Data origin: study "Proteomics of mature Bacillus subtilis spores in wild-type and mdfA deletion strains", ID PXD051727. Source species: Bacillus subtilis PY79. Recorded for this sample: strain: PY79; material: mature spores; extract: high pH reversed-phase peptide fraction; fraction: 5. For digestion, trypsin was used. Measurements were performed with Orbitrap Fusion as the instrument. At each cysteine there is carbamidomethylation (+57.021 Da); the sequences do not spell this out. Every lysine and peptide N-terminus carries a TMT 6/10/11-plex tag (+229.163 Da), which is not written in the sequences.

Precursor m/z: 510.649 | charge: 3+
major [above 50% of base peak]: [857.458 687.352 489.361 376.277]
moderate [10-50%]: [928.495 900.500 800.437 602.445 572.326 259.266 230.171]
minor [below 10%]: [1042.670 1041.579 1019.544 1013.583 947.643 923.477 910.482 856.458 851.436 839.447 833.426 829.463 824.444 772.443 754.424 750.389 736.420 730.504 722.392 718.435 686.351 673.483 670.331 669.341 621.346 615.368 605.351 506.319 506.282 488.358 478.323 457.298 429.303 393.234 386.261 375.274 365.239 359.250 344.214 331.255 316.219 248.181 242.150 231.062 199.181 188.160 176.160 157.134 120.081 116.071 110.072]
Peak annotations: 376.277 is y1, 489.361 is y2, 602.445 is y3, 673.483 is y4, 730.504 is y5, 344.214 is b1, 457.298 is b2, 572.326 is b3, 687.352 is b4, 800.437 is b5, 857.458 is b6, 928.495 is b7, 1041.579 is b8, 359.250 is y1-NH3, 669.341 is b4-H2O, 670.331 is b4-NH3, 839.447 is b6-H2O, 910.482 is b7-H2O, 316.219 is a1, 429.303 is a2, 772.443 is a5, 829.463 is a6, 900.500 is a7, 1013.583 is a8, 231.062 is internal DD, 242.150 is internal LGA, 230.171 is cleaved tag
Best candidate: NIDDLGALLK [0.99]
PTMs: only the fixed ones | Explained intensity: 82% | Cleavages seen: 9 of 9 | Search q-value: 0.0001 | Species: Bacillus subtilis | Stretches of unproven order: none